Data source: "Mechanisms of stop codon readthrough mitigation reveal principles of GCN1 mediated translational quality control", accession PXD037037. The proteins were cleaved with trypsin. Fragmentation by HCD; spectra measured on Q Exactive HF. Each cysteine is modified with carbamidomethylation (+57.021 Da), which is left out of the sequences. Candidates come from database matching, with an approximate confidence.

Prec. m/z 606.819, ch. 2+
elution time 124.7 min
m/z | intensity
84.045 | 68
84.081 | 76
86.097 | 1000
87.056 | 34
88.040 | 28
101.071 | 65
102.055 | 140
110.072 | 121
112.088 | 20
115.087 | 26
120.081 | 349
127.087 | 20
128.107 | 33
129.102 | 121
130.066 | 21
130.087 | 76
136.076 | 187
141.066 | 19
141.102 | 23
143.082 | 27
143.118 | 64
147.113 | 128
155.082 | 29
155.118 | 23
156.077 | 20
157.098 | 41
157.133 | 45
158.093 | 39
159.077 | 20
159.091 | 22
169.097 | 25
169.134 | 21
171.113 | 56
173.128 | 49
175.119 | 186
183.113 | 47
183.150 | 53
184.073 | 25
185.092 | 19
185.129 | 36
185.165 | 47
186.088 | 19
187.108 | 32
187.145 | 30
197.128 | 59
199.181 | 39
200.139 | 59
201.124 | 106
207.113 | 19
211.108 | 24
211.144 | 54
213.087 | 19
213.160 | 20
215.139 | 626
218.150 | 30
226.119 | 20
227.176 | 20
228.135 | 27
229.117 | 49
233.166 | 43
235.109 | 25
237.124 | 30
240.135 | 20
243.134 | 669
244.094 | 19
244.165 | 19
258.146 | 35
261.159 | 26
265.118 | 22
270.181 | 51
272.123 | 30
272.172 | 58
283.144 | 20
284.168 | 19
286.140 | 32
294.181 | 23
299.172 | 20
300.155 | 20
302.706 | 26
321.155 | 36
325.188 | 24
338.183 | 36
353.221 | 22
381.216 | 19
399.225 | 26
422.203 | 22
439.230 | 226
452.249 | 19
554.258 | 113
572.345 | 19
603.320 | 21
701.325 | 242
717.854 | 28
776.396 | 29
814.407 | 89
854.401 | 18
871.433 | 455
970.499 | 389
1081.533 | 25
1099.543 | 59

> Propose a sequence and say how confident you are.
#1 LEVGLFDTYR | 99%

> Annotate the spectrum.
m/z 84.045: imm. E-H2O
m/z 86.097: imm. L/I
m/z 88.040: imm. D
m/z 102.055: imm. E
m/z 112.088: imm. R-NH3
m/z 120.081: imm. F
m/z 129.102: int VG-CO
m/z 136.076: imm. Y
m/z 143.118: int GL-CO
m/z 157.098: int VG
m/z 158.093: y1-NH3
m/z 171.113: int GL
m/z 175.119: y1
m/z 201.124: int EV-CO
m/z 211.108: int EV-H2O
m/z 215.139: a2
m/z 229.117: int EV
m/z 233.166: int LF-CO
m/z 237.124: int TY-CO
m/z 243.134: b2
m/z 261.159: int LF
m/z 265.118: int TY
m/z 270.181: int VGL
m/z 286.140: int EVG
m/z 321.155: y2-NH3
m/z 338.183: y2
m/z 381.216: b4-H2O
m/z 399.225: b4
m/z 422.203: y3-NH3
m/z 439.230: y3
m/z 554.258: y4
m/z 701.325: y5
m/z 814.407: y6
m/z 854.401: y7-NH3
m/z 871.433: y7
m/z 970.499: y8
m/z 1081.533: y9-H2O
m/z 1099.543: y9

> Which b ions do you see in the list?
b2 and b4.